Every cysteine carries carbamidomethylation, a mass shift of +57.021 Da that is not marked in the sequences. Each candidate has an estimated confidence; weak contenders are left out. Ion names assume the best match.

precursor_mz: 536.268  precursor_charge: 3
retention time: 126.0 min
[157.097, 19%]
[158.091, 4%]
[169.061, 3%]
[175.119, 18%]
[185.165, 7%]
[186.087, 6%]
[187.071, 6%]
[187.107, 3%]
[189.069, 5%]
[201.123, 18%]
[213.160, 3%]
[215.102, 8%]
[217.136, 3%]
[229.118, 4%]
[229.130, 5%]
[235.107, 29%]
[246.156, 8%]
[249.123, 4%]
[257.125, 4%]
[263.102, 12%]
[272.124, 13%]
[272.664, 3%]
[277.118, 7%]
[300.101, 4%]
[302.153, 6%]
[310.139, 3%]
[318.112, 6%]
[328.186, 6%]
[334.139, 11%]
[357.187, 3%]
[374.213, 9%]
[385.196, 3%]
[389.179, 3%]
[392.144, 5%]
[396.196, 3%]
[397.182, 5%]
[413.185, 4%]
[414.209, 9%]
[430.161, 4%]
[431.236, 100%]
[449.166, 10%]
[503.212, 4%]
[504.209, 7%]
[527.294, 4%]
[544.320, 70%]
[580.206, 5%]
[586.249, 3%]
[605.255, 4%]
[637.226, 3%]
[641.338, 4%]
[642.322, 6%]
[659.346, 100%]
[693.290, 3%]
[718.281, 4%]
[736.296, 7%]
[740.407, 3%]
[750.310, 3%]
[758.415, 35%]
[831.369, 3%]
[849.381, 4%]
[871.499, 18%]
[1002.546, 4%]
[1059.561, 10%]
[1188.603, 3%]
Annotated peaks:
y_1+ 175.119
y_2+ 246.156
y_3+ 374.213
y_4+ 431.236
y_5+ 544.320
y_5++ 272.664
y_6+ 659.346
y_7+ 758.415
y_8+ 871.499
y_9+ 1002.546
y_10+ 1059.561
y_11+ 1188.603
b_2+ 157.097
b_3+ 272.124
b_6+ 605.255
b_7+ 736.296
b_8+ 849.381
y_1-NH3+ 158.091
y_2-NH3+ 229.130
y_3-NH3+ 357.187
y_4-NH3+ 414.209
y_5-NH3+ 527.294
y_6-H2O+ 641.338
y_6-NH3+ 642.322
y_7-H2O+ 740.407
b_7-H2O+ 718.281
b_8-H2O+ 831.369
int(EG-H2O) 169.061
int(LV-CO) 185.165
int(GQ) 186.087
int(EG) 187.071
int(VD-CO) 187.107
int(GM) 189.069
int(DL-CO) 201.123
int(LV) 213.160
int(VD) 215.102
int(DL) 229.118
int(DF-CO) 235.107
int(FE-CO) 249.123
int(GQA) 257.125
int(DF) 263.102
int(FE) 277.118
int(EGM-H2O) 300.101
int(GML) 302.153
int(EGM) 318.112
int(LVD) 328.186
int(FEG) 334.139
int(DFE) 392.144
int(DFEG) 449.166
Candidate: GVDFEGMLVDLGQAR
ID confidence: almost certain
Not ruled out: n/a
Modified residues: none | Molecular formula: C69H111N19O23S | Bonds covered: 13 of 14 | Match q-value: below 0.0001 | Source protein: Aromatic amino acid aminotransferase (tyrB, Q5LM44) | Protein positions: 153-167 | Organism: Ruegeria pomeroyi | Measured neutral mass: 1605.782 Da

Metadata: The study's record names Alteromonas macleodii and Ruegeria pomeroyi DSS-3. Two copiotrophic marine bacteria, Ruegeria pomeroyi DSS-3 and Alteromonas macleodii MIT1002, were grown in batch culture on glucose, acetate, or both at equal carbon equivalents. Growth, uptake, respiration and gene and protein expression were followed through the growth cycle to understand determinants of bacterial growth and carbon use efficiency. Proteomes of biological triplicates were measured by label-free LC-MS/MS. Experimental condition: strain: DSS-3; material: cells; medium: glucose + acetate. Proteins were subjected to digestion with trypsin. Spectrometer: Orbitrap Fusion.